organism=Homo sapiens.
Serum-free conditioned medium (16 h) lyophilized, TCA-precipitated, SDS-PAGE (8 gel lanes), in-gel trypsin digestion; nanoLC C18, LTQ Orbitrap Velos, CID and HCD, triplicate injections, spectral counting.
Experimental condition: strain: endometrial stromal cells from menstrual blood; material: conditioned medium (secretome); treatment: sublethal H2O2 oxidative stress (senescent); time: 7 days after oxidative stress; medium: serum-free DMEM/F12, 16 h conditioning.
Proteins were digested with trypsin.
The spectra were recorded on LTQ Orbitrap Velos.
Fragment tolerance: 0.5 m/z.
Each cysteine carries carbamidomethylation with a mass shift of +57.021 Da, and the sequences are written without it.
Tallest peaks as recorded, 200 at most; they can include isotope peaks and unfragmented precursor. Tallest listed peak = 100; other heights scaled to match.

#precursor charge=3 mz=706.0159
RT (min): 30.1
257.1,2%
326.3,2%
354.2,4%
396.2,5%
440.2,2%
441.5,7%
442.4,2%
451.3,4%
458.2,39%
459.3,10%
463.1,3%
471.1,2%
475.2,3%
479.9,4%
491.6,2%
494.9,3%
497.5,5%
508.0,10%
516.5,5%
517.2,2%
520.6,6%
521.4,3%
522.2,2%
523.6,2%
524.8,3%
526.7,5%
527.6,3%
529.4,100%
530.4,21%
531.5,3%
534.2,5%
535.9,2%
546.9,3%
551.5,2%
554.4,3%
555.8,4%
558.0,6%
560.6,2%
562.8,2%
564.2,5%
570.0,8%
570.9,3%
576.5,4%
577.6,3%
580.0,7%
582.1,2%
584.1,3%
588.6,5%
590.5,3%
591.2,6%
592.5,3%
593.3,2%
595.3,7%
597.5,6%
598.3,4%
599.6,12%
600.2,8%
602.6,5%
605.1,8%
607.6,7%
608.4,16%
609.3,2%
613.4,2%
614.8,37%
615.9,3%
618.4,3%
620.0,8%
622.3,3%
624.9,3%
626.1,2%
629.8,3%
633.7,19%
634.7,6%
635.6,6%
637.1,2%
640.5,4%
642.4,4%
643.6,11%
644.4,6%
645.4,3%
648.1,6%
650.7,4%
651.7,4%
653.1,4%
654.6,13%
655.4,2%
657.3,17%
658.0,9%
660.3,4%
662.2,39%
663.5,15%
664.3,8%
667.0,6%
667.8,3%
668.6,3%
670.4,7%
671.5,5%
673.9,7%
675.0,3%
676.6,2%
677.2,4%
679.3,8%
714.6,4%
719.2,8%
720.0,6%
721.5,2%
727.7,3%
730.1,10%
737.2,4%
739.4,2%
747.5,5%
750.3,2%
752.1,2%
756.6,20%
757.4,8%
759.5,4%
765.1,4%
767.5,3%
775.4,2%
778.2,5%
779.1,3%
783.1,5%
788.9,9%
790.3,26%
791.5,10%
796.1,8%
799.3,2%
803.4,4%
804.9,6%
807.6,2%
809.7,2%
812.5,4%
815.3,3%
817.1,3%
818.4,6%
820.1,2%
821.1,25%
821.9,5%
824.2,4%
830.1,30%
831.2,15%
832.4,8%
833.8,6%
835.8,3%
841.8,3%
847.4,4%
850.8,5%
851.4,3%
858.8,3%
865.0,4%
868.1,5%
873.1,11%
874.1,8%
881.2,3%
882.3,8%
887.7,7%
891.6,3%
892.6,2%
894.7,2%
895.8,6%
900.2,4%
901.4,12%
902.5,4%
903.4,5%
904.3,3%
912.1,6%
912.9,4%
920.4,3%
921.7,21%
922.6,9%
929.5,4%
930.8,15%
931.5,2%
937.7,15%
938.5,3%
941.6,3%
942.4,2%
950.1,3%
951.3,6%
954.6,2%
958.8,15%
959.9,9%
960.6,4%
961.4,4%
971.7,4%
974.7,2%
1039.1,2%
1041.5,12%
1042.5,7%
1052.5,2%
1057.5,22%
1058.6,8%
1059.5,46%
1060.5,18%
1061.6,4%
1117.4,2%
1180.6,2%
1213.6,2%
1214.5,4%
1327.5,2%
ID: GAAGPPGPPGAAGTPGLQGM(ox)PGER
How sure: 99%
Mods: oxidation on M20; Calculated mass: 2115.0167 Da; Backbone bonds with an ion: 10 of 23; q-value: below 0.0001; Measured neutral mass: 2115.026 Da; Stretches of unproven order: G1-A3, P6-A11, G13-T14, P15-G16, G19-M20, P21-R24
Explained peaks: y4+ 458.2, y6+ 662.2, y7+ 790.3, y8+ 903.4, y10+ 1057.5, y10++ 529.4, y12++ 608.4, y13++ 643.6, y19++ 882.3, y20++ 930.8, y21++ 958.8, b4+ 257.1, b5+ 354.2, b12+ 901.4, b14+ 1059.5, b16+ 1213.6, b20++ 830.1, y19-H2O++ 873.1, b14-H2O+ 1041.5, b15-H2O++ 570.0, b20-H2O++ 821.1, y16++ or b19++ 756.6, y4+ isotope 459.3, y7+ isotope 791.5, b12+ isotope 902.5, y8+ isotope 904.3, b14-H2O+ isotope 1042.5, y10+ isotope 1058.6, b14+ isotope 1060.5